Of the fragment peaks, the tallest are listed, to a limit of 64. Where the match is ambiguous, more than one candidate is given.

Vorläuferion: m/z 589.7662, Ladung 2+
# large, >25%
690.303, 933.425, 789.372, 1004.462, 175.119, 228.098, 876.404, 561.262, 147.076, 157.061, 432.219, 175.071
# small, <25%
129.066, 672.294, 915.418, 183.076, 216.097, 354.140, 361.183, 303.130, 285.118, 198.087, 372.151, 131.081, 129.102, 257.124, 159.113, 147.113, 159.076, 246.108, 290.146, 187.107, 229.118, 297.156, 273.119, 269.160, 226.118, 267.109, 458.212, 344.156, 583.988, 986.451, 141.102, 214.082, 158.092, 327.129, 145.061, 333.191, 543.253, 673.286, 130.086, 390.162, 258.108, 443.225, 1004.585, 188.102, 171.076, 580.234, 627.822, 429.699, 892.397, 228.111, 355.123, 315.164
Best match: SSAGSVEEAADR (very high, 99%)
Calculated monoisotopic mass: 1177.5211 Da | Error: -2.8 ppm | Intensity explained: 87% | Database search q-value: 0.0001 | Protein: MalT-like TPR region domain-containing protein (AXG93_4295s1260, A0A176WC15) | Position in protein: 388-399 | Taxon: Marchantia polymorpha | Neutral mass: 1177.518 Da | Order not fixed by the main ion series: none
Peak identities: 129.066 is int. AG, 131.081 is int. SA-CO, 145.061 is int. GS, 147.076 is a2, 157.061 is b2-H2O, 158.092 is y1-NH3, 159.076 is int. SA, 159.113 is int. SV-CO, 175.071 is b2, 175.119 is y1, 187.107 is int. SV, 198.087 is int. SAG-H2O, 216.097 is int. SAG, 228.098 is b3-H2O, 229.118 is int. VE, 246.108 is b3, 258.108 is int. AAD, 273.119 is y2-NH3, 285.118 is b4-H2O, 290.146 is y2, 303.130 is b4, 315.164 is int. AGSV, 344.156 is y3-NH3, 361.183 is y3, 372.151 is b5-H2O, 390.162 is b5, 429.699 is y8-H2O++, 432.219 is y4, 458.212 is y9-H2O++, 543.253 is y5-H2O, 561.262 is y5, 672.294 is y6-H2O, 690.303 is y6, 789.372 is y7, 876.404 is y8, 915.418 is y9-H2O, 933.425 is y9, 986.451 is y10-H2O, 1004.462 is y10

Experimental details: Taxon: Marchantia polymorpha. Protease for the digest: trypsin. Setup: Orbitrap Exploris 480, HCD.